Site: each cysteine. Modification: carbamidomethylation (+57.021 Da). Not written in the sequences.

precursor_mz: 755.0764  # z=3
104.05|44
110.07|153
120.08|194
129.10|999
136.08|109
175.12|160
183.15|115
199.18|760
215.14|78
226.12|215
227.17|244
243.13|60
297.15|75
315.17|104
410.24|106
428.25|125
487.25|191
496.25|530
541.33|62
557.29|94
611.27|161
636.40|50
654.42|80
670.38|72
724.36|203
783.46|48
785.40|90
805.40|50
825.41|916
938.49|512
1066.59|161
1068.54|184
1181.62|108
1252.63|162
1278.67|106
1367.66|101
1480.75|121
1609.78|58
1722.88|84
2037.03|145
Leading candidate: LIADKLEIDADKITLDSSFR (prob. 98%)
PTMs: none
Formula: C100H167N25O34
Calculated mass: 2262.2107 Da
Error: -1.5 ppm
Bond coverage: 14 of 19
Source protein: Acyl carrier protein (acpP, A0AA87TFZ2)
Peak assignments:
  175.12 y1
  496.25 y4
  611.27 y5
  724.36 y6
  825.41 y7
  938.49 y8
  1066.59 y9
  1181.62 y10
  1252.63 y11
  1367.66 y12
  1480.75 y13
  1609.78 y14
  805.40 y14++
  1722.88 y15
  2037.03 y18
  227.17 b2
  541.33 b5
  654.42 b6
  783.46 b7
  636.40 b6-H2O
  199.18 a2
  215.14 int. IT
  243.13 int. LE
  315.17 int. ADK
  428.25 int. IADK
  120.08 imm(F)

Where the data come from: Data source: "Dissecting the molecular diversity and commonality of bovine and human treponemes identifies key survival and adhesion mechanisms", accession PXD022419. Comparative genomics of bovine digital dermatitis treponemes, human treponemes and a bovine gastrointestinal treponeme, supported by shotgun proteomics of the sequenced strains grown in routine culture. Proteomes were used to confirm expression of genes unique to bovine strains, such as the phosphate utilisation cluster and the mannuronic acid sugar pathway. Experimental condition: material: cell pellet. Peptides were produced with trypsin as the protease. Which instrument? Q Exactive.